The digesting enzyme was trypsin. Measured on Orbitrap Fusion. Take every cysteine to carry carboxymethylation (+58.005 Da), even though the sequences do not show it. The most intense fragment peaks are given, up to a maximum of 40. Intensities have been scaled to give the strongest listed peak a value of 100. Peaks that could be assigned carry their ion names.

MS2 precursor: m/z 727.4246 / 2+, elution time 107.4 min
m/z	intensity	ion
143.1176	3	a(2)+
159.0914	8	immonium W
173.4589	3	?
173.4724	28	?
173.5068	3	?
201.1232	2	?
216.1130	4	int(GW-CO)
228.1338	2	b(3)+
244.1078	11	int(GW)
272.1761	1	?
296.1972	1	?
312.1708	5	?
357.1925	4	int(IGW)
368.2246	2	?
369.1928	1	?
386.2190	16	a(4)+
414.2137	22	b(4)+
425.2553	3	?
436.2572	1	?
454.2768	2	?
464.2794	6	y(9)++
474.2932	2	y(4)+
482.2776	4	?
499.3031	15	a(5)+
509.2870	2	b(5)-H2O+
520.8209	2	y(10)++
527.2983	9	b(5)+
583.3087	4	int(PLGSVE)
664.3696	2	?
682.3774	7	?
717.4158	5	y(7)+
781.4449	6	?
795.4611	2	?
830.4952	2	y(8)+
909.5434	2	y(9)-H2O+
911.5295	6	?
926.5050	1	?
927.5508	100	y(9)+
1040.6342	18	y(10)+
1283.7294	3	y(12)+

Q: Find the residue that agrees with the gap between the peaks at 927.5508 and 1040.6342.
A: The gap is 113.0834, which matches leucine or isoleucine (L/I), residue mass 113.0841.

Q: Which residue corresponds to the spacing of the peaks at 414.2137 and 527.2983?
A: They sit 113.0846 apart, and that matches leucine or isoleucine (L/I) (residue mass 113.0841).

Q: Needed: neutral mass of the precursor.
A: 1452.835 Da = 2 × (m/z − 1.00728).

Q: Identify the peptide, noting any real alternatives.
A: GIGWIPLGSVEVVK - 0.99